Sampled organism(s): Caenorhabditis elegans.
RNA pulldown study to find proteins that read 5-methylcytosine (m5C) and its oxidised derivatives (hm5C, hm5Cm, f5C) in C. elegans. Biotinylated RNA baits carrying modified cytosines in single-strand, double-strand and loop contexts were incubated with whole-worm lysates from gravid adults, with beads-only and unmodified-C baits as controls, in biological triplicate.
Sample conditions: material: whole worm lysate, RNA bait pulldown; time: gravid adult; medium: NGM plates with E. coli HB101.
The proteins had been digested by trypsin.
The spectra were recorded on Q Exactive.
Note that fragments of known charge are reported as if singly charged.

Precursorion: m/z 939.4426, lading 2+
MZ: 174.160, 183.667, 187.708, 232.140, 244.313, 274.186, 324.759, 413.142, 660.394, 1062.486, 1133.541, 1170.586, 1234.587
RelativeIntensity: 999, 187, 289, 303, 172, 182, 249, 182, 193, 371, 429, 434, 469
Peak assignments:
  232.140 y2 +GR
  1062.486 y10
  1133.541 y11 +A
  1234.587 y12 +T
  1170.586 y12-CH4SO
Proposed sequence: WGGELTTAGNM[+15.9949]QAEALGR (prob. 60%)
Observed mass: 1876.871 Da